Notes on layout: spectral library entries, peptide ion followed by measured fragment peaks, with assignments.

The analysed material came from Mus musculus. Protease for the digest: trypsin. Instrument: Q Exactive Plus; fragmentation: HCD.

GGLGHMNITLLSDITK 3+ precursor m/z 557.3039
120.081;0.926
129.102;0.328 [y1-H2O]
130.086;0.203 [y1-NH3]
136.075;0.302
141.102;0.193
143.118;0.097
147.113;0.324 [y1]
159.091;0.101
169.097;0.158
171.112;0.079
173.129;0.096
175.119;0.210
183.112;0.103
183.149;0.078
186.123;0.330
187.108;0.078
187.143;0.133
199.180;0.179
201.123;1.000
203.121;0.142
214.118;0.131
215.138;0.133
227.175;0.097
228.134;0.099 [b3]
229.118;0.560
231.114;0.135
248.160;0.173 [y2]
260.197;0.155
283.142;0.077
316.149;0.103 [int. LSD]
361.244;0.089 [y3]
368.183;0.081
376.695;0.105
404.251;0.096
429.235;0.083 [int. LLSD]
432.202;0.111
458.301;0.081
476.273;0.083 [y4]
487.324;0.085
491.283;0.140
495.251;0.084
512.283;0.144
522.312;0.176
553.251;0.110 [b6]
563.304;0.259 [y5]
615.383;0.144
637.343;0.095
638.349;0.189
666.296;0.101
667.297;0.262 [b7]
676.387;0.332 [y6]
714.454;0.110
724.447;0.092
749.380;0.101
750.438;0.087
767.394;0.265
771.472;0.943
780.379;0.116 [b8]
789.473;0.198 [y7]
863.416;0.105 [b9-H2O]
866.464;0.101
879.466;0.109
884.556;0.250
950.503;0.212
Confidence in the match: almost certain

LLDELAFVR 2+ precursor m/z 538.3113
84.045;0.083 [imm E-H2O]
84.081;0.099
86.097;1.000 [imm L/I]
87.056;0.018
88.040;0.023 [imm D]
94.384;0.018
101.071;0.039
102.055;0.058 [imm E]
104.053;0.027
110.072;0.083
120.081;0.160 [imm F]
129.102;0.093
130.086;0.054
132.081;0.027
136.076;0.114
141.102;0.032
143.118;0.038
147.113;0.094
157.133;0.024 [int. LA-CO]
158.093;0.020 [y1-NH3]
159.092;0.039
169.097;0.025
170.060;0.032
171.113;0.027
173.129;0.031
175.119;0.117 [y1]
183.149;0.038
185.129;0.023 [int. LA]
185.164;0.018
195.075;0.018
199.180;0.320 [a2]
201.123;0.069 [int. LD-CO]
204.134;0.030
211.144;0.021
213.086;0.033
216.114;0.042
217.082;0.022 [int. DE-CO]
227.175;0.080 [b2]
229.117;0.043 [int. LD]
241.081;0.024
244.165;0.019
245.077;0.038 [int. DE]
246.180;0.025
255.146;0.024
257.160;0.019 [y2-NH3]
288.202;0.019
342.200;0.029 [b3]
358.161;0.052 [int. LDE]
404.230;0.021 [y3-NH3]
421.255;0.041 [y3]
429.197;0.031 [int. DELA]
430.301;0.024
492.293;0.096 [y4]
529.765;0.025
559.346;0.024
572.294;0.044
605.377;0.101 [y5]
685.378;0.036
700.260;0.034
734.418;0.114 [y6]
784.441;0.019
813.344;0.022
849.445;0.389 [y7]
962.530;0.072 [y8]
Confidence in the match: almost certain

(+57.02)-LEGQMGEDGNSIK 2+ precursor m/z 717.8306
101.071;0.106 [imm Q]
102.055;0.032 [imm E]
110.071;0.092
120.081;0.052
127.087;0.126
129.102;0.277 [y1-H2O]
130.086;0.133 [y1-NH3]
131.118;0.062
136.075;0.147
143.118;1.000 [a1]
147.113;0.287 [y1]
173.128;0.056 [int. SI-CO]
175.119;0.163
201.123;0.186 [int. SI]
214.118;0.033
215.139;0.057
226.118;0.093
229.117;0.214
230.077;0.033
242.185;0.029 [y2-H2O]
246.129;0.039
255.132;0.030
260.196;0.542 [y2]
272.160;0.320 [a2]
274.122;0.136
297.119;0.029
300.154;0.202 [b2]
304.161;0.068
341.216;0.056
343.160;0.076
344.144;0.143
357.176;0.057 [b3]
374.202;0.068
375.224;0.198
390.109;0.102
412.209;0.027
418.231;0.030
447.240;0.088
459.171;0.622
485.235;0.100 [b4]
490.251;0.116
503.187;0.134
518.294;0.144 [y5]
544.261;0.129
572.252;0.132
588.283;0.060
600.272;0.054
603.336;0.184
618.314;0.030
633.315;0.058 [y6]
689.372;0.166
690.365;0.118
700.338;0.120
701.323;0.165
708.333;0.029
762.347;0.028
819.381;0.215 [y8]
917.521;0.077
950.417;0.163 [y9]
1118.470;0.034 [y11-NH3]
1135.504;0.337 [y11]
1246.532;0.029 [y12-H2O]
1264.532;0.079 [y12]
1265.567;0.030
Confidence in the match: highly likely

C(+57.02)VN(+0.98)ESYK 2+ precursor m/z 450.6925
70.065;0.433
72.081;0.376 [imm V]
74.060;0.118
84.045;0.106 [imm E-H2O]
84.081;0.474 [imm K-NH3]
86.097;0.403
88.040;0.058
101.071;0.074
102.055;0.105 [imm E]
110.071;0.187
112.087;0.057
127.087;0.063
129.102;0.779 [y1-H2O]
130.086;0.350 [y1-NH3]
133.043;0.290 [a1]
136.075;0.224 [imm Y]
141.102;0.137
147.113;0.516 [y1]
157.108;0.045
158.092;0.058
159.091;0.048
159.112;0.084
161.037;0.052
169.097;0.116
173.128;0.068
175.119;0.438
186.123;0.232
187.089;0.089
187.107;0.115
200.139;0.046
201.123;0.076
215.084;0.323
217.081;0.045
218.149;0.310
232.111;1.000 [a2]
244.165;0.052
245.076;0.075
246.156;0.065
249.159;0.054
260.106;0.096 [b2]
270.108;0.062
270.180;0.048
281.196;0.124
288.202;0.046
299.207;0.121
301.155;0.054
310.175;0.150 [y2]
314.098;0.083 [int. N(+0.98)ES-H2O]
332.108;0.084 [int. N(+0.98)ES]
357.177;0.138
397.208;0.133 [y3]
441.685;0.047 [prec-H2O(2+)]
442.748;0.047
444.244;0.084
508.241;0.061 [y4-H2O]
526.249;0.082 [y4]
601.292;0.368
641.281;0.282 [y5]
641.363;0.070
684.366;0.291
713.347;0.044
714.375;0.096
740.340;0.071 [y6]
755.408;0.055
Confidence in the match: almost certain